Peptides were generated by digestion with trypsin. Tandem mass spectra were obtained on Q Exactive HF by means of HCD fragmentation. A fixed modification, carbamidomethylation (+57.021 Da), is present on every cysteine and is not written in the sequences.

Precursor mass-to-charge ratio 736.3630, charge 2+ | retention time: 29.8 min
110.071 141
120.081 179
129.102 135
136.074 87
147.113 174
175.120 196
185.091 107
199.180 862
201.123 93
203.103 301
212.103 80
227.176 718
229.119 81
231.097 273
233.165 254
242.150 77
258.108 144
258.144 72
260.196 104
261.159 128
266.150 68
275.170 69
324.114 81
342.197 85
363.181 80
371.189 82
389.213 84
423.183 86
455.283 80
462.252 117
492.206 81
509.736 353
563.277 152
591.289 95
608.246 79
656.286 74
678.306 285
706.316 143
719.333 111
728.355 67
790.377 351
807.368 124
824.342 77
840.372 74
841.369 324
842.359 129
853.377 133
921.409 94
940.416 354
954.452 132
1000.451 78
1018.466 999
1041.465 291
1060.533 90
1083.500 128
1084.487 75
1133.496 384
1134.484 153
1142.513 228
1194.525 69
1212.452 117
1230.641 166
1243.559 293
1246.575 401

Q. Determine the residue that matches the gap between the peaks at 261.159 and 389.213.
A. The observed gap, 128.054, agrees with the residue mass of glutamine (Q), 128.059.

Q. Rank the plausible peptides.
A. FLQEIYN[Deamidated]SNSQK
Assignment confidence: 85%

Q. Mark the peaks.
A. 841.37 (y7); 678.31 (y6); 233.17 (a2); 120.08 (F immonium); 147.11 (y1); 563.28 (y5); 129.10 (y1-H2O); 954.45 (y8); 1083.50 (y9); 261.16 (b2); 136.07 (Y immonium); 389.21 (b3); 824.34 (y7-NH3); 258.14 (y2-NH3); 1194.53 (y10-NH3); 275.17 (y2)